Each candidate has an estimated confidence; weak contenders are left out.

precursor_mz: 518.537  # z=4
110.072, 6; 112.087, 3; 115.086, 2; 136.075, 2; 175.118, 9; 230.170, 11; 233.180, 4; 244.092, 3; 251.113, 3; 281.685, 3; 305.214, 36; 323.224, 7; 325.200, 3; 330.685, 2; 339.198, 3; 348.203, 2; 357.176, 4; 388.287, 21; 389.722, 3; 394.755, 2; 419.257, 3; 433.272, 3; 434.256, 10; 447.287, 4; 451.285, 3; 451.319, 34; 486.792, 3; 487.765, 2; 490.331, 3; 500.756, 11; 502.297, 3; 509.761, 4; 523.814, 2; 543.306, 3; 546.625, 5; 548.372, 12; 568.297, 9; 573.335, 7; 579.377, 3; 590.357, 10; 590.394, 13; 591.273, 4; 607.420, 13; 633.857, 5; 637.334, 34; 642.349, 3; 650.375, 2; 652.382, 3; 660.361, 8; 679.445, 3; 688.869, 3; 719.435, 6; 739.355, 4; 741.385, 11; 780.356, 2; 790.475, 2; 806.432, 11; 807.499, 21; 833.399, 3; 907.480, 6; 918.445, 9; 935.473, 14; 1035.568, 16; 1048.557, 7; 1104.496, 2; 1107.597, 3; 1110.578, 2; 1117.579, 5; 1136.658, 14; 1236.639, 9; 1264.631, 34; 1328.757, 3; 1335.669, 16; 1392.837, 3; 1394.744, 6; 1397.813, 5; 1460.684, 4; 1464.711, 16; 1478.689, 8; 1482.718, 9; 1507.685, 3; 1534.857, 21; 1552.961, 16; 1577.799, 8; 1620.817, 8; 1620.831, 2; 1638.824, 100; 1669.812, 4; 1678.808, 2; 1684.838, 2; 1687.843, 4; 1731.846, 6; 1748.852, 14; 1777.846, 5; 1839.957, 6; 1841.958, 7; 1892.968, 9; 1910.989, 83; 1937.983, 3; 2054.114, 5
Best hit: (+304.21)-ERSEELSEAERK(+304.21) [0.99]
Molecular formula: C74[13C]14H149N21[15N]4O31
Theoretical neutral mass: 2070.1202 Da
Intensity explained: 38%
Bond coverage: 11 of 11
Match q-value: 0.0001
From protein: Cytoglobin (Cygb, Q9CX80)
Taxon: Mus musculus
Peaks accounted for: 112.09 -> imm R-NH3, 305.21 -> cleaved tag, 330.69 -> b(3)-NH3++, 339.20 -> b(3)++, 434.26 -> b(1), 451.32 -> y(1), 546.63 -> y(11)+++, 568.30 -> b(7)++, 573.34 -> b(2)-NH3, 590.36 -> b(2), 590.39 -> y(2)-NH3, 607.42 -> y(2), 660.36 -> b(3)-NH3, 688.87 -> y(9)-H2O++, 719.44 -> y(3)-NH3, 741.39 -> y(10)++, 790.48 -> y(4)-NH3, 806.43 -> b(4), 807.50 -> y(4), 907.48 -> a(5), 918.45 -> b(5)-NH3, 935.47 -> b(5), 1048.56 -> b(6), 1117.58 -> b(7)-H2O, 1136.66 -> y(7), 1236.64 -> a(8), 1264.63 -> b(8), 1335.67 -> b(9), 1394.74 -> y(9), 1464.71 -> b(10), 1620.82 -> b(11)

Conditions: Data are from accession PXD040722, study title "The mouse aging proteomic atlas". Species sampled: Mus musculus. The sample: strain: C57BL/6J; genotype: wild type; mixed in run: ages 6, 15, 24 and 30 months. Proteins were cut into peptides with trypsin. Analysis was carried out on Orbitrap Fusion Lumos.